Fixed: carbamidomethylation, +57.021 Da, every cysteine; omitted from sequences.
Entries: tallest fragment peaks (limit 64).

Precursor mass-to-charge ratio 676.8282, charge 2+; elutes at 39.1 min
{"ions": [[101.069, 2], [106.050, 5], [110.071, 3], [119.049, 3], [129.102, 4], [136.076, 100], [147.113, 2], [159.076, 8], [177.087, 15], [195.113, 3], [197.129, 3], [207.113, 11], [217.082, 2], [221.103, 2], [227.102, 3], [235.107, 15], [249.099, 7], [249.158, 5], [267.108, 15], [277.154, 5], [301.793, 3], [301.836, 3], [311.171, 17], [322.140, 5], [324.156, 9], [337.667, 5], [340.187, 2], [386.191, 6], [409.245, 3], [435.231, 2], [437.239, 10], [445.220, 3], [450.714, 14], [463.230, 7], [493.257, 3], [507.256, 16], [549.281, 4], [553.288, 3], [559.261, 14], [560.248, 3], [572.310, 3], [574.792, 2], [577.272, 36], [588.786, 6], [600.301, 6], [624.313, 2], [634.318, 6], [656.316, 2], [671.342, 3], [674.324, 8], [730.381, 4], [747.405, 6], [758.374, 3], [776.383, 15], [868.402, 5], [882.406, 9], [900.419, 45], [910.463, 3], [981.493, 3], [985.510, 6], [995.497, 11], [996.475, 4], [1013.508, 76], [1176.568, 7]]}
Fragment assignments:
m/z 106.050: y1+
m/z 177.087: y2+
m/z 776.383: y7+
m/z 267.108: b2+
m/z 463.230: b4+
m/z 577.272: b5+
m/z 674.324: b6+
m/z 337.667: b6++
m/z 386.191: b7++
m/z 900.419: b8+
m/z 450.714: b8++
m/z 1013.508: b9+
m/z 507.256: b9++
m/z 1176.568: b10+
m/z 588.786: b10++
m/z 624.313: b11++
m/z 159.076: y2-H2O+
m/z 322.140: y3-H2O+
m/z 758.374: y7-H2O+
m/z 249.099: b2-H2O+
m/z 445.220: b4-H2O+
m/z 559.261: b5-H2O+
m/z 560.248: b5-NH3+
m/z 656.316: b6-H2O+
m/z 882.406: b8-H2O+
m/z 995.497: b9-H2O+
m/z 996.475: b9-NH3+
m/z 549.281: a5+
m/z 985.510: a9+
m/z 195.113: int PP
m/z 197.129: int PV
m/z 207.113: int YA-CO
m/z 227.102: int PE
m/z 235.107: int YA
m/z 249.158: int LY-CO
m/z 277.154: int LY
m/z 311.171: int PVN
m/z 324.156: int PPE
m/z 340.187: int PEL
m/z 437.239: int PPEL
m/z 600.301: int PPELY
m/z 634.318: int PVNPPE
m/z 671.342: int PPELYA
m/z 110.071: imm H
m/z 136.076: imm Y
Shortlist:
1) EHPVNPPELYAS, secure
PTMs: none | Theoretical neutral mass: 1351.6408 Da | Precursor error: +0.8 ppm | Share of listed intensity explained: 90% | Backbone bonds with an ion: 9 of 11 | Measured neutral mass: 1351.642 Da | Specificity: one end was not made by the enzyme | Residues whose order the peaks leave open: E1-H2, P3-V4

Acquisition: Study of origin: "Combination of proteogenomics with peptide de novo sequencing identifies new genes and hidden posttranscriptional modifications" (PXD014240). The sample material stems from Sordaria macrospora. Recorded for this sample: strain: R19027 (wild type); genotype: wild type; genome: PRJNA391581; material: mycelium; time: 7 days; medium: BMM liquid medium; method: trypsin digestion, pH 8. Digestion enzyme: trypsin.